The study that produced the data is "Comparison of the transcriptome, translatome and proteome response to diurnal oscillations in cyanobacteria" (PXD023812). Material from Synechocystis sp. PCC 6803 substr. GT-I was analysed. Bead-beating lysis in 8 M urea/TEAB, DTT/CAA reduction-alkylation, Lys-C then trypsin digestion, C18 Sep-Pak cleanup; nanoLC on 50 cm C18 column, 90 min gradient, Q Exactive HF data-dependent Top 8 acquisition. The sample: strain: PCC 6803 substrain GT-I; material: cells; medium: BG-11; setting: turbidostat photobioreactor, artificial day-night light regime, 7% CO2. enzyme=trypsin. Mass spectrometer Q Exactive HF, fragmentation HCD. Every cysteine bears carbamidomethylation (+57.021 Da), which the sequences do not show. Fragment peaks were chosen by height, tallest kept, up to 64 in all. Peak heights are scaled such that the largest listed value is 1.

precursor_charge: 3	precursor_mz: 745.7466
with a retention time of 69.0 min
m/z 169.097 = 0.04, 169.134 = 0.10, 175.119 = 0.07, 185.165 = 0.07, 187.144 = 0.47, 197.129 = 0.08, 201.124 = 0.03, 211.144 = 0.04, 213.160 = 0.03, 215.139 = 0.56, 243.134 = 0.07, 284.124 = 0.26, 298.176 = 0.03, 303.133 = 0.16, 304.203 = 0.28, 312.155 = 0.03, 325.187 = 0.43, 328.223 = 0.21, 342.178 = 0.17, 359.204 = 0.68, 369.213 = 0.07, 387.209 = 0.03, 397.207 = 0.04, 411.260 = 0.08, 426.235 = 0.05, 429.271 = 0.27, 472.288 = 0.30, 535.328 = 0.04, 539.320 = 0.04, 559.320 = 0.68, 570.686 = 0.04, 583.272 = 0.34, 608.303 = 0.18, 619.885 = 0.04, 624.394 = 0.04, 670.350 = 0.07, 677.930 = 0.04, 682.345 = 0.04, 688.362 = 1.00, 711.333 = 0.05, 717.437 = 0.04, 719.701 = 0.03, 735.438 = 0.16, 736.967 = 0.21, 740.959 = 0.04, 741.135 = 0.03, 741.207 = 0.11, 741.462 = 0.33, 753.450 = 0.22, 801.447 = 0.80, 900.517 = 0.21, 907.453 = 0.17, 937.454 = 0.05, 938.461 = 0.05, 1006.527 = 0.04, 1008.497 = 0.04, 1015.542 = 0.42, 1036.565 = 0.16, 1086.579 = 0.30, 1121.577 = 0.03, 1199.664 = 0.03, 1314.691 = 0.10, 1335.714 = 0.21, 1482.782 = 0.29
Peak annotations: 169.097 -> PA internal, 175.119 -> y1, 185.165 -> VI-CO internal, 187.144 -> a2, 197.129 -> b2-H2O, 201.124 -> SL internal, 211.144 -> LP internal, 213.160 -> VI internal, 215.139 -> b2, 243.134 -> IE internal, 284.124 -> PAD internal, 298.176 -> TPV internal, 325.187 -> PVQ internal, 328.223 -> b3, 342.178 -> y3-NH3, 359.204 -> y3, 397.207 -> PADI internal, 411.260 -> b4-H2O, 426.235 -> TPVQ internal, 429.271 -> b4, 472.288 -> y4, 559.320 -> y5, 583.272 -> PADIAD internal, 608.303 -> PVQPAD internal, 670.350 -> y6-H2O, 688.362 -> y6, 735.438 -> b7-H2O, 753.450 -> b7, 801.447 -> y7, 900.517 -> y8, 1015.542 -> y9, 1036.565 -> b10, 1086.579 -> y10, 1199.664 -> y11, 1314.691 -> y12, 1335.714 -> b13, 1482.782 -> y14
Possible identities:
- TILTPVQPADIADVIESLPSR 0.99
Calculated mass: 2234.2158 Da; Precursor error: +1.0 ppm; Matched intensity: 81%; Species: Synechocystis sp.; Neutral mass: 2234.218 Da; Order not shown by the fragments: T1-I2, P5-Q7, P8-A9, P19-S20